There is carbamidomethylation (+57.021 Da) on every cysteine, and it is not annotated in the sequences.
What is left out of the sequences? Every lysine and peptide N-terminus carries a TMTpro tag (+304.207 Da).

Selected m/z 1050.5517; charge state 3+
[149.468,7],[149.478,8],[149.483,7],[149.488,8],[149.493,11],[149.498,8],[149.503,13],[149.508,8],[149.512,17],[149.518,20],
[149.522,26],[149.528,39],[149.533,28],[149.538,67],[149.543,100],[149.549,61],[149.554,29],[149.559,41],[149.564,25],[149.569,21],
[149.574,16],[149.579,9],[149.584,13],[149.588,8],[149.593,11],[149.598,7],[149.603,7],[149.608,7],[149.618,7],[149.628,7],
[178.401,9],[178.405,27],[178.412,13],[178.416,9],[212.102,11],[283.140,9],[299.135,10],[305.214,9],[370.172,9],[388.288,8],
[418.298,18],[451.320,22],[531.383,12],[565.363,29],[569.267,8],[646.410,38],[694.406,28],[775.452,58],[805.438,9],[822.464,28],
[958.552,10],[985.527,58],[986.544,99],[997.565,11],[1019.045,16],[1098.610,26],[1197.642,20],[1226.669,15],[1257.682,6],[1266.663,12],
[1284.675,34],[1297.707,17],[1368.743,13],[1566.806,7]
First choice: LLDEPNPNSPANSQAAQLYQENK
Confidence: high, 99%
Modified residues: only the fixed ones
Chemical formula: C124[13C]14H219N33[15N]4O46
Calculated mass: 3148.6286 Da
Error: +1.5 ppm
Measured neutral mass: 3148.633 Da
Assigned peaks:
212.10 int. PN
283.14 int. PAN
299.14 int. PNS
305.21 tag ion
370.17 int. NSPA
418.30 b1
451.32 y1
531.38 b2
565.36 y2
569.27 int. PANSQA
646.41 b3
694.41 y3
775.45 b4
805.44 y4-NH3
822.46 y4
958.55 a6
985.53 y5
986.54 b6
1098.61 y6
1197.64 b8
1226.67 y7
1266.66 b9-H2O
1284.68 b9
1297.71 y8
1368.74 y9
1566.81 b12

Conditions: The specimen is from Homo sapiens. The digesting enzyme was trypsin. Data were collected with HCD fragmentation on Orbitrap Fusion Lumos.